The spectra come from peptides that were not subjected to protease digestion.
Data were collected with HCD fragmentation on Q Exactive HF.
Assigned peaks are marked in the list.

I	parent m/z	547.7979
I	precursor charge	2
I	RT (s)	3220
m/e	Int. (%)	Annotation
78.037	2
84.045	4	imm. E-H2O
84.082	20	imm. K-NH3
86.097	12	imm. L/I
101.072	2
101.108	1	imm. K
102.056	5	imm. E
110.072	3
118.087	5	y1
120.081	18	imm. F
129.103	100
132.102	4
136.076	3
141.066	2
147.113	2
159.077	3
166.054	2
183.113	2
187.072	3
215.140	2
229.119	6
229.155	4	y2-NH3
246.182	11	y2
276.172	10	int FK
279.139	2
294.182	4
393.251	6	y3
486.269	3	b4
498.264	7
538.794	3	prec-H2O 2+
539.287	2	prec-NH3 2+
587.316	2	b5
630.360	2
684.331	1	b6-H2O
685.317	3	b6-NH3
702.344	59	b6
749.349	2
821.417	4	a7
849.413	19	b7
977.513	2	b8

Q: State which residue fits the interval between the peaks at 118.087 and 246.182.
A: The separation is 128.095, consistent with lysine (K) at residue mass 128.095.

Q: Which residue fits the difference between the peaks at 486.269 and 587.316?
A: The peaks are 101.047 apart, matching threonine (T) with residue mass 101.048.

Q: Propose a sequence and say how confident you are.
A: RLSETDFKV
Estimated confidence: 99%